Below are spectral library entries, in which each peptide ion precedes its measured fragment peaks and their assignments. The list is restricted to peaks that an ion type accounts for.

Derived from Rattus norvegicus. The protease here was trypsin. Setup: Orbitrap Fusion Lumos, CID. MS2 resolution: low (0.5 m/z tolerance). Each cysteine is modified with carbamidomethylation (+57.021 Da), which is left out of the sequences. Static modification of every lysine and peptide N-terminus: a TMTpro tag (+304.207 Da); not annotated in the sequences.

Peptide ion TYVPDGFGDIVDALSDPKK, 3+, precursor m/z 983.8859
* 406.2;7 b1
* 451.3;23 y1
* 491.0;100 y3^2
* 548.3;19 y4^2
* 569.3;16 b2
* 640.4;8 a3
* 668.4;63 b3
* 669.3;21 b3 M+1
* 684.1;20 y7^2
* 741.4;6 y8^2
* 847.8;15 y10^2
* 880.5;33 b5
* 881.4;17 b5 M+1
* 937.5;6 b6
* 962.7;8 y3-H2O
* 1035.9;35 y14^2
* 1084.5;7 b7
* 1095.7;12 y4
* 1142.0;34 y16^2
* 1182.7;21 y5
* 1183.7;10 y5 M+1
* 1256.7;14 b9
* 1257.5;11 b9 M+1
* 1583.8;7 b12
* 1584.8;9 b12 M+1
Reliability: 99%

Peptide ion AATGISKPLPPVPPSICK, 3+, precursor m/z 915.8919
* 376.3;2 b1
* 451.3;4 y1
* 503.6;21 y6^2
* 548.3;2 b3
* 605.4;3 b4
* 611.4;6 y2
* 619.6;30 b7^2
* 650.1;31 y9^2
* 718.5;4 b5
* 724.7;100 b9^2 or y3
* 805.4;4 b6
* 811.6;4 y4
* 871.3;66 b12^2
* 1005.6;53 y6
* 1006.6;29 y6 M+1
* 1201.7;3 y8
* 1202.7;2 y8 M+1
* 1237.8;5 b7
* 1238.8;3 b7 M+1
* 1298.8;29 y9
* 1299.8;25 y9 M+1
* 1447.9;11 b9
* 1449.0;7 b9 M+1
* 1509.0;5 y11
* 1741.1;4 b12
* 1742.1;4 b12 M+1
Reliability: 99%

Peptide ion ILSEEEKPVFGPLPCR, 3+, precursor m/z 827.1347
* 390.4;11 a1
* 418.3;22 b1
* 432.2;12 y3
* 531.4;15 b2
* 642.3;7 y5
* 699.4;26 y6
* 700.3;14 y6 M+1
* 719.7;100 b7^2
* 738.1;42 y10^2
* 802.3;17 y11^2
* 846.4;20 y7
* 847.4;13 y7 M+1
* 867.2;30 y12^2
* 876.6;17 b5
* 877.5;12 b5 M+1
* 891.2;38 b10^2
* 919.8;19 b11^2
* 975.2;22 y14^2
* 1005.6;26 b6
* 1006.6;17 b6 M+1
* 1024.9;28 b13^2
* 1031.9;53 y15^2
* 1042.5;63 y9
* 1043.5;53 y9 M+1
Reliability: 99%

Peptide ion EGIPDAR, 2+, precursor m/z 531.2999
* 175.1;2 y1
* 229.1;3 y2-NH3
* 246.1;61 y2
* 434.3;4 b1
* 604.4;12 b3
* 605.4;1 b3 M+1
* 628.3;2 y6
* 816.4;100 b5
* 817.4;13 b5 M+1
* 887.5;1 b6
Reliability: 90%

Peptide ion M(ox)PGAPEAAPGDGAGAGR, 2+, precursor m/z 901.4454
* 452.2;48 b1
* 488.3;63 y6
* 489.2;6 y6 M+1
* 585.4;8 y7-H2O
* 677.3;36 b4
* 757.4;38 y9
* 758.5;5 y9 M+1
* 892.5;9 precursor-H2O^2
* 974.5;8 b7
* 1045.6;22 b8
* 1125.5;66 y13
* 1126.5;15 y13 M+1
* 1314.7;32 b11
* 1350.6;100 y16
* 1351.6;23 y16 M+1
Reliability: 99%